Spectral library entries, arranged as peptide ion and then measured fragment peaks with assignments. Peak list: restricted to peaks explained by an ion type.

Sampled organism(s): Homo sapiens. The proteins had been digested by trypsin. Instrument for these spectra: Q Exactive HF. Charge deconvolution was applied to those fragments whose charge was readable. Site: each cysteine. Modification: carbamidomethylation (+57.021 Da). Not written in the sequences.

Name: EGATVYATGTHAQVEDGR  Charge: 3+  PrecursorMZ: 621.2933
110.072/81 (imm H)
136.076/171 (imm Y)
173.128/87 (internal TV-28)
175.119/89 (y1)
187.071/89 (b2)
201.123/68 (internal TV)
232.140/345 (y2)
341.145/218 (b4-18)
440.213/71 (b5-18)
575.278/77 (y5)
774.373/238 (y7)
911.432/282 (y8)
1069.501/210 (y10)
1152.538/70 (y11-18)
1170.549/396 (y11)
1223.573/103 (y12-18)
1241.587/482 (y12)
1404.651/999 (y13)
1503.717/201 (y14)
Certainty: 99%

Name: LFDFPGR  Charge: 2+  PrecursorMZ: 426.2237
120.081/792 (imm F)
158.092/16 (y1-17)
175.119/123 (y1)
232.140/24 (y2)
233.165/670 (a2)
235.108/27 (internal FD-28)
261.160/111 (b2)
263.102/57 (internal FD)
312.166/188 (y3-17)
329.193/279 (y3)
376.186/88 (b3)
458.251/35 (y4-18)
459.235/29 (y4-17)
476.262/981 (y4)
573.277/18 (y5-18)
574.262/27 (y5-17)
591.289/999 (y5)
738.357/410 (y6)
Certainty: 99%

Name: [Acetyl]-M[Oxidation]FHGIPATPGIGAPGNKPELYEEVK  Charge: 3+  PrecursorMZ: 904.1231
110.072/79 (imm H)
129.102/90 (y1-18)
147.113/120 (y1)
155.081/52 (internal PG)
190.053/63 (b1)
246.181/89 (y2)
325.187/72 (internal PGIG)
396.224/63 (internal PGIGA)
397.219/100 (internal PGNK)
446.185/52 (a3)
467.203/101 (b4-64)
474.180/115 (b3)
531.202/284 (b4)
580.287/130 (b5-64)
616.291/134 (a5)
644.286/563 (b5)
812.375/92 (b7)
895.412/148 (b8-18)
913.423/223 (b8)
1006.508/347 (y8)
1067.497/164 (b10)
1237.601/62 (b12)
1244.640/67 (b13-64)
1308.640/173 (b13)
1385.694/51 (y12-17)
1402.721/999 (y12)
1473.755/66 (y13)
1530.779/131 (y14)
1797.936/449 (y17)
2049.057/94 (y20-18)
2067.074/706 (y20)
2237.179/128 (y22)
2710.351/718 (precursor)
Certainty: 99%